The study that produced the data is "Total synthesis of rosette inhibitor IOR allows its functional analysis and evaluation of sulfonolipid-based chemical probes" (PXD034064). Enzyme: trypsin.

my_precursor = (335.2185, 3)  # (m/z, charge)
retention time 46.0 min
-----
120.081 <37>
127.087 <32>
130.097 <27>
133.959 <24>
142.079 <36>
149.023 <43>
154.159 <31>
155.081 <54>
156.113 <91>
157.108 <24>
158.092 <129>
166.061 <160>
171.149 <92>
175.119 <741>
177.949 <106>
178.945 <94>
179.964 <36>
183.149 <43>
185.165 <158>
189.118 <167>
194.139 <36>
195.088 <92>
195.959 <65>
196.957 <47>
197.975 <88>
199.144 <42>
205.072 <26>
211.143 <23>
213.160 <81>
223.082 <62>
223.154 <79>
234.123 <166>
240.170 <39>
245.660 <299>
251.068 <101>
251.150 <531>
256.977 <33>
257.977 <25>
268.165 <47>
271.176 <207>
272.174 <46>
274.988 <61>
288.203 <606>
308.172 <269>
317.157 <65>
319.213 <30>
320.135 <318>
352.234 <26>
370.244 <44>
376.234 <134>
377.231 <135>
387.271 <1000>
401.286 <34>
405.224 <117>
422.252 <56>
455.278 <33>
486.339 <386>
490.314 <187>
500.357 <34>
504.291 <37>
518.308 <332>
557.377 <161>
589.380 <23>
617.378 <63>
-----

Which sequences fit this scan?
#1 IHGPIVVLR | 99%

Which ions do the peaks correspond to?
{"internal GP-CO": 127.087, "internal GP": 155.081, "y1-H2O": 157.108, "y1-NH3": 158.092, "internal VV-CO": 171.149, "y1": 175.119, "internal PI-CO": 183.149, "internal IV-CO": 185.165, "y3²⁺": 194.139, "internal HG": 195.088, "internal VV": 199.144, "internal PI": 211.143, "internal IV": 213.160, "a2": 223.154, "b2": 251.150, "internal GPI": 268.165, "y2-NH3": 271.176, "y2": 288.203, "b3": 308.172, "y3-NH3": 370.244, "a4": 377.231, "y3": 387.271, "b4": 405.224, "y4": 486.339, "a5": 490.314, "b5": 518.308, "a6": 589.380, "b6": 617.378}